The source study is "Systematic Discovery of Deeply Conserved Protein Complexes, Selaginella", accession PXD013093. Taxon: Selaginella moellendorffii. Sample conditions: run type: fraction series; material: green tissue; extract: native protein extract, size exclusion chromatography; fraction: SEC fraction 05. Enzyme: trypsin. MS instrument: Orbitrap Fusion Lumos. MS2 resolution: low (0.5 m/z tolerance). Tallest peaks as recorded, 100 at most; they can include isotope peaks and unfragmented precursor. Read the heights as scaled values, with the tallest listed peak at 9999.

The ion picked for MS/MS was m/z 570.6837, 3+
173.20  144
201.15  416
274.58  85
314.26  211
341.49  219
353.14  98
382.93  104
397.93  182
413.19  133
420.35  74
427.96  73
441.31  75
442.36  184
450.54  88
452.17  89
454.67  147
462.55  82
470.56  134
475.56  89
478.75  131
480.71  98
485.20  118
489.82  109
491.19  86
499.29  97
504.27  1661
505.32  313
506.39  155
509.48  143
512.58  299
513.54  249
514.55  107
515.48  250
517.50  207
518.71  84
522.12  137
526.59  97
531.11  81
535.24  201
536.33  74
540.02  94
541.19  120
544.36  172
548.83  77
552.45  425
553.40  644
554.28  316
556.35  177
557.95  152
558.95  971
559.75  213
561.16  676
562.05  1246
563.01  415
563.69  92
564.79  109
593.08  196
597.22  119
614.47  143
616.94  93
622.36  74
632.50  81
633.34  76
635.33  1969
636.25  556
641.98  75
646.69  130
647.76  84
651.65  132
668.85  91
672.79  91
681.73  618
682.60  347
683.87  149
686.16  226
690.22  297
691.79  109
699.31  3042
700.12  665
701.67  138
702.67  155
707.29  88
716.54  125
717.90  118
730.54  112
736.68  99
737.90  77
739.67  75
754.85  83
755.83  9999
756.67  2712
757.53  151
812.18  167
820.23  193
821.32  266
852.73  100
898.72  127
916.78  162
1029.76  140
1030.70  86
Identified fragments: y6 at 681.73 | y6++ at 341.49 | y11++ at 635.33 | y12++ at 699.31 | y13++ at 755.83 | y13+++ at 504.27 | b2 at 201.15 | b3 at 314.26 | b9++ at 515.48 | y12-H2O++ at 690.22 | y6 isotope at 682.60
Putative IDs:
1) AELQFLTLLPALRPK | 99%
PTMs: none; Molecular formula: C81H136N20O20; Calculated monoisotopic mass: 1709.0240 Da; Error: +3.1 ppm; Backbone bonds with an ion: 4 of 14; Neutral mass: 1709.029 Da; Residues the ladder does not order: A1-E2, F5-L9, P10-K15